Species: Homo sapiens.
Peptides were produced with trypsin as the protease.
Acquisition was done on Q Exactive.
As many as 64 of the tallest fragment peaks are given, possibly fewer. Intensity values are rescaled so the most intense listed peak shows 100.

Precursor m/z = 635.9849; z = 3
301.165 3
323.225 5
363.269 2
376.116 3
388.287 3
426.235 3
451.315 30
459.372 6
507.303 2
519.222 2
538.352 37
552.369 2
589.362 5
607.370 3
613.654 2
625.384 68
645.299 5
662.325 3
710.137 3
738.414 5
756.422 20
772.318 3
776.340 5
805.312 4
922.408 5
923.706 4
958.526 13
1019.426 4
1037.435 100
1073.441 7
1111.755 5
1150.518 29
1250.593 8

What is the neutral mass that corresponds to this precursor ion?
Neutral mass = 3 × (m/z − 1.00728) = 1904.933 Da.

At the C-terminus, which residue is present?
That is lysine (K).

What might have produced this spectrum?
QFRTEMEDLMSSK[TMTpro] (high, 99%)

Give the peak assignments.
376.116  internal MED
519.222  b8++
538.352  y2
607.370  y3-H2O
625.384  y3
645.299  b5-NH3
662.325  b5
738.414  y4-H2O
756.422  y4
776.340  b6-NH3
922.408  b7
1019.426  b8-H2O
1037.435  b8
1150.518  b9

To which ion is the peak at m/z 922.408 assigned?
m/z: 922.408 | Ion: b7 | Description: the first 7 residues (QFRTEME), charge 1+

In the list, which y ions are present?
y2, y3 and y4.

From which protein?
Myosin-9 (MYH9, P35579), residues 1501 to 1513.